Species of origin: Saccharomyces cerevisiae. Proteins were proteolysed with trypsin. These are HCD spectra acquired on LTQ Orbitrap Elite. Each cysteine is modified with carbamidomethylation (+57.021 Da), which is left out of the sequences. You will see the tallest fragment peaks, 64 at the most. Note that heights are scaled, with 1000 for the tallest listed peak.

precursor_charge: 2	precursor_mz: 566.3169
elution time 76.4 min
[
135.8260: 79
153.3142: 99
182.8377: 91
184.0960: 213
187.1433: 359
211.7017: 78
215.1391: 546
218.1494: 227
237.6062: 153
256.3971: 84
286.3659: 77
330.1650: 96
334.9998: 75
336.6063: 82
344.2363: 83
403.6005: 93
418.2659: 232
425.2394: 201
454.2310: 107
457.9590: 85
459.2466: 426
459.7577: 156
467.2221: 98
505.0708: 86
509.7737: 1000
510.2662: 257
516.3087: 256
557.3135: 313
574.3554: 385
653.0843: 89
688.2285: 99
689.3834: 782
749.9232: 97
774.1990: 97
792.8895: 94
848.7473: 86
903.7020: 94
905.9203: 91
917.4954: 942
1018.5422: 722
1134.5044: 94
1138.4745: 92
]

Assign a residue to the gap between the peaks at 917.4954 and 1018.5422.
Gap 101.0468: threonine (T), residue mass 101.0477.

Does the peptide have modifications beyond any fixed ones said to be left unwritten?
Yes, succinylation on K3.

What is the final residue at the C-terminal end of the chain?
It is lysine (K).

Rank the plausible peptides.
ITK(+100.02)DGVTVAK (0.99)

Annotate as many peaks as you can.
y(9)²⁺ = 509.7737 | y(8) = 917.4954 | y(7) = 689.3834 | y(9) = 1018.5422 | b(2) = 215.1391 | y(8)²⁺ = 459.2466 | y(6) = 574.3554 | a(2) = 187.1433 | precursor-H2O²⁺ = 557.3135 | y(4) = 418.2659 | y(2) = 218.1494 | b(3)-H2O = 425.2394 | internal TK(+100.02) = 330.1650

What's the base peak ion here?
m/z: 509.7737 | Ion: y(9)²⁺ | Description: the last 9 residues (TKDGVTVAK), charge 2+

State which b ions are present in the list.
b2.

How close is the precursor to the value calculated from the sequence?
The deviation from the calculated m/z of 566.3164 is +0.8 ppm.

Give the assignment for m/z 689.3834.
m/z 689.3834 is identified as y(7), representing the last 7 residues (DGVTVAK), charge 1+.